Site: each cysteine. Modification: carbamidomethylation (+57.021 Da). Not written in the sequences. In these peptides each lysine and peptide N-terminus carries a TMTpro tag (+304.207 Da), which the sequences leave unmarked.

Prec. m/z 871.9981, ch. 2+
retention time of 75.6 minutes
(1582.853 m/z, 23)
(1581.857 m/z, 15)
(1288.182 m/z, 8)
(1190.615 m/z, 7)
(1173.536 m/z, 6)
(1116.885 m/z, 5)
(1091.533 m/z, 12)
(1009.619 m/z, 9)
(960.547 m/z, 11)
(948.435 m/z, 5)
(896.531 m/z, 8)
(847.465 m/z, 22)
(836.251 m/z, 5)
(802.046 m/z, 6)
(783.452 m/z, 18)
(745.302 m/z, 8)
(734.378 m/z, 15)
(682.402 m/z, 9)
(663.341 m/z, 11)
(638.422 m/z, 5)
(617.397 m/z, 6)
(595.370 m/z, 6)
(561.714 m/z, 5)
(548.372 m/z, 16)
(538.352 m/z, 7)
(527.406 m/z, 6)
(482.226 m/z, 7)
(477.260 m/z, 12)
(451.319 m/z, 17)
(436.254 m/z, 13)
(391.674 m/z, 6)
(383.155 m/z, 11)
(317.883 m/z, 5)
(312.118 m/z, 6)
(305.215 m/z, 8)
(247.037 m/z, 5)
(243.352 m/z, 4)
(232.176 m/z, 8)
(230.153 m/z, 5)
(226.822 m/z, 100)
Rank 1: GDWALLTSGSK 0.99
Modifications: only the fixed ones
Chemical formula: C66[13C]14H129N15[15N]4O23
Calculated mass: 1741.9860 Da
Share of listed intensity explained: 33%
Bond coverage: 9 of 10
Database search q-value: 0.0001
Neutral mass: 1741.982 Da
Assignments:
(1582.853 m/z, 23) none
(1581.857 m/z, 15) none
(1288.182 m/z, 8) none
(1190.615 m/z, 7) none
(1173.536 m/z, 6) none
(1116.885 m/z, 5) none
(1091.533 m/z, 12) none
(1009.619 m/z, 9) y7
(960.547 m/z, 11) b6
(948.435 m/z, 5) none
(896.531 m/z, 8) y6
(847.465 m/z, 22) b5
(836.251 m/z, 5) none
(802.046 m/z, 6) none
(783.452 m/z, 18) y5
(745.302 m/z, 8) none
(734.378 m/z, 15) b4
(682.402 m/z, 9) y4
(663.341 m/z, 11) b3
(638.422 m/z, 5) none
(617.397 m/z, 6) none
(595.370 m/z, 6) y3
(561.714 m/z, 5) none
(548.372 m/z, 16) none
(538.352 m/z, 7) y2
(527.406 m/z, 6) none
(482.226 m/z, 7) none
(477.260 m/z, 12) b2
(451.319 m/z, 17) y1
(436.254 m/z, 13) none
(391.674 m/z, 6) none
(383.155 m/z, 11) none
(317.883 m/z, 5) none
(312.118 m/z, 6) none
(305.215 m/z, 8) whole tag
(247.037 m/z, 5) none
(243.352 m/z, 4) none
(232.176 m/z, 8) none
(230.153 m/z, 5) none
(226.822 m/z, 100) none

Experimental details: The protein sample was treated with trypsin for digestion. Instrument used: Orbitrap Fusion Lumos.